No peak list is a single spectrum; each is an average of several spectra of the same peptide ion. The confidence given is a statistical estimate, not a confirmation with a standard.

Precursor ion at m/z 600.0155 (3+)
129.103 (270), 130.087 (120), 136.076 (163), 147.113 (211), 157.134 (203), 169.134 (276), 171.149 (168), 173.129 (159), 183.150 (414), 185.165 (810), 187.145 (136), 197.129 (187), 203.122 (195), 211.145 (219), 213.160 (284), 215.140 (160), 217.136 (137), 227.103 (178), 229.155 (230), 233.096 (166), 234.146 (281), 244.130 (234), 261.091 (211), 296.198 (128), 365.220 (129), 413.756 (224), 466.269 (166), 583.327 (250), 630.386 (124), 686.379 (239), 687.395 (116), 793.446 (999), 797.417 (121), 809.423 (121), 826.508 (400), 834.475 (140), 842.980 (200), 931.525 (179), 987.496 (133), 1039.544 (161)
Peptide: IVTLPRVDDIELSLSK, probability 90%
PTMs: none | Calculated monoisotopic mass: 1797.0248 Da | Matched intensity: 40% | Source protein: Glutamate-pyruvate aminotransferase AlaA (alaA, P0A959) | Position in protein: 379-394 | Order not fixed by the main ion series: T3-L4, P5-L14
Labelled peaks:
m/z 129.103: y1-H2O
m/z 130.087: y1-NH3
m/z 147.113: y1
m/z 185.165: a2
m/z 213.160: b2
m/z 234.146: y2
m/z 296.198: b3-H2O
m/z 686.379: y12++
m/z 793.446: y14++
m/z 834.475: y15-NH3++
m/z 842.980: y15++

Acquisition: Species of origin: Escherichia coli. Dissociation method: HCD.